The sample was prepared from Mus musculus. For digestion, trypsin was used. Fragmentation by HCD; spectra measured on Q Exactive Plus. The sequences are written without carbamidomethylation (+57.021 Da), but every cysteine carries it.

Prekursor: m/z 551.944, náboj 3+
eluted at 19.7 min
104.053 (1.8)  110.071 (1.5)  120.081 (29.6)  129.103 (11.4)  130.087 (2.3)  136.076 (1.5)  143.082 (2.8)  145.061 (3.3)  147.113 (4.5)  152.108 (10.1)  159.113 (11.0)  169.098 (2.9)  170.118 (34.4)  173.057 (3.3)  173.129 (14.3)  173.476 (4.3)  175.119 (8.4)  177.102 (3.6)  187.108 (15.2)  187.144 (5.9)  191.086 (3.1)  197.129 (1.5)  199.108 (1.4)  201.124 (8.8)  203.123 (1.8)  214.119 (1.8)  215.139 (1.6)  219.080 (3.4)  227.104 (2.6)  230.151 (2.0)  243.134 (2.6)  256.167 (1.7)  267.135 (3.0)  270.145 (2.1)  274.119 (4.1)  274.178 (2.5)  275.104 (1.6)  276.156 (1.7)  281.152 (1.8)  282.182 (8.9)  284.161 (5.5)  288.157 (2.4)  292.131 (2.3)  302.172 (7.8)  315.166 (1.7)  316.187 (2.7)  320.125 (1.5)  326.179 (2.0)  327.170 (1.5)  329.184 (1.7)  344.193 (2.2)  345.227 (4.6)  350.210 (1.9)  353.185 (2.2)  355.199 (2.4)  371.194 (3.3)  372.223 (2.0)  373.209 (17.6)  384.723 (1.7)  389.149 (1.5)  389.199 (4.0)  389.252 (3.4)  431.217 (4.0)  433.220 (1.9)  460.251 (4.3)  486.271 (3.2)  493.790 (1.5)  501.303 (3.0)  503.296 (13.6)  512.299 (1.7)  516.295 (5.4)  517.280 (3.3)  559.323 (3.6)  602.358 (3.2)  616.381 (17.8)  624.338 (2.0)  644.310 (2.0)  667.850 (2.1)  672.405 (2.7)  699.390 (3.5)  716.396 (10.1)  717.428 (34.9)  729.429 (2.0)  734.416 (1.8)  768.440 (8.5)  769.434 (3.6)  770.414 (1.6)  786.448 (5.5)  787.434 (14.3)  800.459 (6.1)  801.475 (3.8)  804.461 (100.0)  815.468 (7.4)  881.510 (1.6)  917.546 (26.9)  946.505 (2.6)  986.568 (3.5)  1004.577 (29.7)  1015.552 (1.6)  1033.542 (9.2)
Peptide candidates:
- DGFSK[hydroxyisobutyryl]SMVNTKPEK	90%
Mods: hydroxyisobutyrylation on K5 | Intensity explained: 21% | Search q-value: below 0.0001 | From protein: Hsp90 co-chaperone Cdc37 (Cdc37, Q61081) | Protein positions: 123-136 | Measured neutral mass: 1652.810 Da
Peak assignments: [(104.05, "imm. M"), (120.08, "imm. F"), (129.10, "y1-H2O"), (130.09, "y1-NH3"), (145.06, "a2"), (147.11, "y1"), (173.06, "b2"), (187.11, "y3++"), (276.16, "y2"), (292.13, "a3"), (320.13, "b3"), (355.20, "y3-H2O"), (373.21, "y3"), (389.15, "b4-H2O"), (501.30, "y4"), (602.36, "y5"), (624.34, "y10++"), (667.85, "y11++"), (716.40, "y6"), (815.47, "y7"), (946.51, "y8"), (1033.54, "y9")]